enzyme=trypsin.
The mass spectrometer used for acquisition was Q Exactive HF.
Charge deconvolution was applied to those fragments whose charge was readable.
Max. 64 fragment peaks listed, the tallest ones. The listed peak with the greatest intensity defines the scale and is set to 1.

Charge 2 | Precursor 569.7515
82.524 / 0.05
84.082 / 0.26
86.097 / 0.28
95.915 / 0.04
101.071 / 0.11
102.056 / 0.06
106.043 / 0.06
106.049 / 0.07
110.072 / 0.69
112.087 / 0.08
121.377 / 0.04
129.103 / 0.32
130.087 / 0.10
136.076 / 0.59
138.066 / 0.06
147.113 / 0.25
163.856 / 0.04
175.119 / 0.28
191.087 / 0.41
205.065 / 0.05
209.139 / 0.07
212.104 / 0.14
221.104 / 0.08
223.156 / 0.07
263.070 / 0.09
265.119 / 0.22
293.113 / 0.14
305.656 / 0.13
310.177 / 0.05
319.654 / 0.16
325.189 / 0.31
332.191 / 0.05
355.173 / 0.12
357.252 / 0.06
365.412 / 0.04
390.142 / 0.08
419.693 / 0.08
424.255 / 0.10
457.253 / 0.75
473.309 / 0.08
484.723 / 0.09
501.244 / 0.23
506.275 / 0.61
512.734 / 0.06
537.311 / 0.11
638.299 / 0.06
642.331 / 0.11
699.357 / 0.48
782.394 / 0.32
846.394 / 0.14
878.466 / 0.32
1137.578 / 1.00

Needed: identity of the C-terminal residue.
Arginine [R].

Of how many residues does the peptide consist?
Its length is 10 residues.

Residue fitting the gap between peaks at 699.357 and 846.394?
Subtraction gives 147.037, which matches the residue mass of methionine (M) with oxidation (147.035).

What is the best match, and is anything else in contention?
YEM(ox)GGQPGQR, confident, 99%

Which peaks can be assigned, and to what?
101.071 [Imm-Q] | 102.056 [Imm-E] | 112.087 [Imm-R-NH3] | 136.076 [Imm-Y] | 175.119 [y1] | 265.119 [a2] | 293.113 [b2] | 390.142 [internal M(ox)GGQ] | 457.253 [y4] | 642.331 [y6] | 699.357 [y7] | 782.394 [y8-CH4SO] | 846.394 [y8]

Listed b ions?
b2.

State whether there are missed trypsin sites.
Missed sites: 0.